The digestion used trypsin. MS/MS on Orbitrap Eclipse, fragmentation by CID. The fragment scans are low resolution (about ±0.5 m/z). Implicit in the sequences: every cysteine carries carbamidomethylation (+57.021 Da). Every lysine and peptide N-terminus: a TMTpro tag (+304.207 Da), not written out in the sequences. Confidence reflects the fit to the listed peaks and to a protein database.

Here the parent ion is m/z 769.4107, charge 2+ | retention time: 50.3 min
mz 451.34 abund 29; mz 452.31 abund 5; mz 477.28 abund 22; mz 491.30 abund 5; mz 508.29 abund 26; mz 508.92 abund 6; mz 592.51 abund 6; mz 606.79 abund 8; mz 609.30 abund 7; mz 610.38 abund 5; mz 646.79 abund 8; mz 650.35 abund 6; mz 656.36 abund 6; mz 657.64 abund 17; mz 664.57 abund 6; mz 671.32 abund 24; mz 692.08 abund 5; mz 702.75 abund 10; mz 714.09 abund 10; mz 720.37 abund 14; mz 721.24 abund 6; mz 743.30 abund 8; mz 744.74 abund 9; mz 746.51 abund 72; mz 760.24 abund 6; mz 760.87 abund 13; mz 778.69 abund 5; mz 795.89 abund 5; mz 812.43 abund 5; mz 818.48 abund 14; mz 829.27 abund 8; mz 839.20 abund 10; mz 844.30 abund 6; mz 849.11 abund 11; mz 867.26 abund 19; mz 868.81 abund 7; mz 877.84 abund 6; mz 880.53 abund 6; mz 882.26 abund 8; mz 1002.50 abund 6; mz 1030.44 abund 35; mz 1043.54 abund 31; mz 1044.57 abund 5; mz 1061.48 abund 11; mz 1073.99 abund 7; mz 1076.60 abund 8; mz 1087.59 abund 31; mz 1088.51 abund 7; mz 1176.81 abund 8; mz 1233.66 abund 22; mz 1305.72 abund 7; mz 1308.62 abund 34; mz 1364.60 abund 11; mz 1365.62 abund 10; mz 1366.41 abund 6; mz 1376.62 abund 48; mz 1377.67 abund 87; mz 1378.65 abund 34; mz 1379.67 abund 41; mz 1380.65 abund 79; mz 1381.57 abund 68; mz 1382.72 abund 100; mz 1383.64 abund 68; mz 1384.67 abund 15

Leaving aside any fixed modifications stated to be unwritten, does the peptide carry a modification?
Yes, the peptide carries formylation on T3.

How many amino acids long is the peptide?
The peptide is 8 residues long.

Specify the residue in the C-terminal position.
Lysine (K).

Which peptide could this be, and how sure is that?
GDT[+27.9949]NFYGK
Posterior probability: 0.90

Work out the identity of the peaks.
mz,ion
451.34,y1
452.31,y1 M+1
477.28,b2
491.30,y2-17
508.29,y2
671.32,y3
720.37,b4
721.24,b4 M+1
818.48,y4
867.26,b5
1002.50,a6
1030.44,b6
1061.48,y6
1087.59,b7
1088.51,b7 M+1

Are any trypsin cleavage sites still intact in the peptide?
Count: 0.

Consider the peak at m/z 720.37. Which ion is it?
The signal at m/z 720.37 corresponds to b4, namely the first 4 residues (GDTN), charge 1+.

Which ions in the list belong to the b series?
b2, b4, b5, b6 and b7.

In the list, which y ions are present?
y1, y2, y3, y4 and y6.